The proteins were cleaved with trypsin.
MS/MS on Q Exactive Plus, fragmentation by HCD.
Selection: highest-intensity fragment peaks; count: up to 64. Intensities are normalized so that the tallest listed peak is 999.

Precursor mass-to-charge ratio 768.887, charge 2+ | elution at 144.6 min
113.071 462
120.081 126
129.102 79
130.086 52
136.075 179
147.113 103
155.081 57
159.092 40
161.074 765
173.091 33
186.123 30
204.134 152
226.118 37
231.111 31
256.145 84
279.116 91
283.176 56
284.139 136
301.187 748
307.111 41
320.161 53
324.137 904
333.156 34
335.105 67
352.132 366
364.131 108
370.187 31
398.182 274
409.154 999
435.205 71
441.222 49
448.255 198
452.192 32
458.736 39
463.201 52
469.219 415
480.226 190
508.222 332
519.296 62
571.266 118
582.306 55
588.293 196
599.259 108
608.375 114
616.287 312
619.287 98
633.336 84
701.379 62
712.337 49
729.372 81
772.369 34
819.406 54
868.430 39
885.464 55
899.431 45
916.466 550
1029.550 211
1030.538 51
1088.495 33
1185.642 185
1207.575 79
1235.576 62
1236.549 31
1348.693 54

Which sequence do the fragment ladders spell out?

In neutral form, the 2+ precursor at m/z 768.887 has a mass of 1535.759 Da.

y ladder (C-terminus first), start = water + proton (19.018):
y1 147.113: +128.095 = K
y2 204.134: +57.021 = G
y3 301.187: +97.053 = P
y4 448.255: +147.068 = F
y5 519.296: +71.041 = A
y6 633.336: +114.040 = N
y7 819.406: +186.070 = W
y8 916.466: +97.060 = P
y9 1029.550: +113.084 = L/I
y(n) 1185.642: +156.092 = a gap that could be R, or G + V
y(n) 1348.693: +163.051 = Y
What is left from the last y ion to MH+: 188.07 = M with the terminal +57.02

Take a proton (1.007) as the start and read the b series from the N-terminus:
b(n) 352.132: +351.125 = an unread stretch
b(n) 409.154: +57.022 = G
b(n) 508.222: +99.068 = V

Answer: the peptide is [Carbamidomethyl]-MYGVLPWNAFPGK, with calculated mass 1535.760 Da. The mass differences alone cannot distinguish L from I.

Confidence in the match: fairly confident, 85%
Identified fragments: 147.113 [y1 +K]; 204.134 [y2 +G]; 301.187 [y3 +P]; 448.255 [y4 +F]; 519.296 [y5 +A]; 633.336 [y6 +N]; 819.406 [y7 +W]; 916.466 [y8 +P]; 458.736 [y8(2+)]; 1029.550 [y9 +L]; 1185.642 [y11 +GV]; 1348.693 [y12 +Y]; 352.132 [b2 +[Carbamidomethyl]-MY]; 409.154 [b3 +G]; 508.222 [b4 +V]; 129.102 [y1-H2O]; 130.086 [y1-NH3]; 186.123 [y2-H2O]; 283.176 [y3-H2O]; 161.074 [a1]; 324.137 [a2]; 480.226 [a4]; 155.081 [PG internal]; 256.145 [PW-CO internal]; 284.139 [PW internal]; 320.161 [YGV internal]; 333.156 [NAF internal]; 398.182 [PWN internal]; 469.219 [PWNA internal]; 616.287 [PWNAF internal]; 120.081 [imm(F)]; 136.075 [imm(Y)]; 159.092 [imm(W)]